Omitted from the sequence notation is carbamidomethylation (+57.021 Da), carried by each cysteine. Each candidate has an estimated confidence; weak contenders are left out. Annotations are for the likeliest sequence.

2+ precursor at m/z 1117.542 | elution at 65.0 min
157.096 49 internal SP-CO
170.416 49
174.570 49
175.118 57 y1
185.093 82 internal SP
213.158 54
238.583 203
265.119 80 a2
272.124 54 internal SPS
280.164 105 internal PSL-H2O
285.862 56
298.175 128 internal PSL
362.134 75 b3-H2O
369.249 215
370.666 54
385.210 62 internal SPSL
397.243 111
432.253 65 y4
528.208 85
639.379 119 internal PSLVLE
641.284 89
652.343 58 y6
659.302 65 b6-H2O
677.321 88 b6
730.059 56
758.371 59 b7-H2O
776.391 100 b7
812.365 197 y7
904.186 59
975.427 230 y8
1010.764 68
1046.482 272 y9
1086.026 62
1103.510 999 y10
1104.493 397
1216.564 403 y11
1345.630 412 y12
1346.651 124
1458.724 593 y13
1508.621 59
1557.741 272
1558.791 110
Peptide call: EYSPSLVLELGAYCGYSAVR (99%)
Modified residues: only the fixed ones
Formula: C100H152N24O32S
Theoretical neutral mass: 2233.0725 Da
Share of listed intensity explained: 67%
Backbone bonds with an ion: 11 of 19
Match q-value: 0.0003
Protein: Catechol O-methyltransferase (Comt, P22734)
Species: Rattus norvegicus
Order not fixed by the main ion series: E1-L6, G15-Y16, S17-V19

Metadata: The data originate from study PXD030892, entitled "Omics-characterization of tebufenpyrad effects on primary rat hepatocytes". This sample is of Rattus norvegicus origin. The study examines how the pesticide and mitochondrial complex I inhibitor tebufenpyrad affects liver cells using proteomics. Primary rat hepatocytes were exposed for 24 hours to tebufenpyrad or a DMSO solvent control in triplicate, and both cell lysates and culture media (secretome) were analysed. The sample: treatment: vehicle (DMSO); dose: 0 µM (1% DMSO); time: 24 h. Enzymatic digestion was performed using trypsin. Analysis was carried out on Q Exactive.